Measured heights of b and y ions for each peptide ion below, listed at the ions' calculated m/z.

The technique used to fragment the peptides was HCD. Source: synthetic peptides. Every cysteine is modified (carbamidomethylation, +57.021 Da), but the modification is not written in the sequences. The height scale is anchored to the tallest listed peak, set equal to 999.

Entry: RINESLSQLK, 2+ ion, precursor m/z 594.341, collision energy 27
147.113	250	y1
260.197	250	y2
713.394	250	b6
928.485	999	b8
1041.569	749	b9

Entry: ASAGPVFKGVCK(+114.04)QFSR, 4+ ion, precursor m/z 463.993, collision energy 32
159.076	430	b2
175.119	130	y1
262.151	180	y2
390.212	60	y5++
409.219	430	y3
470.227	130	y6++
483.256	30	b6
522.945	549	y12+++
537.278	410	y4
541.952	130	y13+++
548.272	90	y8++
612.319	410	y9++
685.854	999	y10++
735.388	619	y11++
779.416	210	y5
783.914	300	y12++
812.425	390	y13++
939.447	240	y6
1038.515	80	y7
1095.536	470	y8
1223.631	70	y9
1370.700	40	y10

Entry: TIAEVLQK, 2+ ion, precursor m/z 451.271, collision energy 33
147.113	80	y1
215.139	250	b2
275.171	240	y2
286.176	30	b3
388.255	240	y3
415.219	10	b4
487.324	190	y4
514.287	10	b5
616.366	140	y5
687.404	999	y6
800.488	30	y7

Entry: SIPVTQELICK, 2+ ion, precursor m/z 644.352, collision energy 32
147.113	50	y1
201.123	100	b2
298.176	90	b3
307.143	220	y2
420.228	80	y3
446.234	20	y7++
533.312	70	y4
544.294	999	y9++
662.354	80	y5
790.413	90	y6
891.460	679	y7
990.529	150	y8
1087.582	350	y9

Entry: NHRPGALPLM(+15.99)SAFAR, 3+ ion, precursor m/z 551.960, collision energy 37
175.119	416	y1
246.156	31	y2
252.109	125	b2
281.646	83	b5++
317.164	198	b6++
373.706	323	b7++
393.224	114	y3
406.210	31	y7++
408.210	125	b3
422.233	208	b8++
454.737	187	y8++
464.262	156	y4
478.775	42	b9++
551.294	728	y5
562.284	42	b5
633.322	645	b6
698.329	479	y6
746.406	999	b7
811.413	166	y7
908.466	156	y8
956.542	42	b9

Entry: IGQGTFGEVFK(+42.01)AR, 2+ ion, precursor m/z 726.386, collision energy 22
171.113	40	b2
175.119	130	y1
246.156	210	y2
299.171	300	b3
356.193	120	b4
416.262	210	y3
457.241	180	b5
498.269	10	y8++
563.330	410	y4
577.304	40	y10++
604.309	230	b6
641.333	699	y11++
661.330	110	b7
662.398	320	y5
669.844	539	y12++
790.373	110	b8
791.441	190	y6
848.462	999	y7
889.441	150	b9
995.531	769	y8
1036.510	90	b10
1096.579	260	y9
1153.600	639	y10
1206.615	110	b11
1277.652	80	b12
1338.680	40	y12

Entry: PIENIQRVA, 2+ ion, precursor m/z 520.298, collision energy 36
211.144	200	b2
340.187	60	b3
345.224	60	y3
426.240	60	b7++
454.230	50	b4
473.283	140	y4
567.314	10	b5
586.367	110	y5
700.410	340	y6
829.453	999	y7
942.537	400	y8

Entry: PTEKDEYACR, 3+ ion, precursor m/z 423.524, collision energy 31
175.119	210	y1
199.108	150	b2
285.129	50	y4++
286.140	90	b5++
328.150	70	b3
335.150	320	y2
350.661	60	b6++
406.187	999	y3
471.211	519	y7++
535.732	120	y8++
569.250	649	y4
571.272	50	b5
586.256	679	y9++
698.293	360	y5
700.315	80	b6
813.320	649	y6
941.415	250	y7

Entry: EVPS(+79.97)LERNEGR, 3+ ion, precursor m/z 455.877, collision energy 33
175.119	948	y1
181.095	77	y3++
229.118	307	b2
232.140	999	y2
238.117	51	y4++
316.167	538	y5++
361.183	103	y3
380.688	487	y6++
437.230	973	y7++
475.226	256	y4

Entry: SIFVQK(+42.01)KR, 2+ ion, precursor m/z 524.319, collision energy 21
175.119	60	y1
201.123	200	b2
303.214	40	y2
348.192	190	b3
350.727	70	y5++
424.261	999	y6++
447.260	60	b4
473.319	90	y3
480.803	30	y7++
601.378	250	y4
700.446	200	y5
745.424	30	b6
847.515	370	y6

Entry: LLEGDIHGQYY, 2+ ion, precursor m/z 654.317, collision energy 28
182.081	290	y1
227.175	579	b2
345.145	190	y2
356.218	70	b3
473.203	40	y3
482.248	40	b9++
528.266	20	b5
541.233	30	y9++
563.780	40	b10++
597.775	60	y10++
667.283	170	y5
778.409	40	b7
780.367	160	y6
895.394	40	y7
952.416	360	y8
963.489	200	b9
1081.458	999	y9
1126.553	130	b10
1194.543	190	y10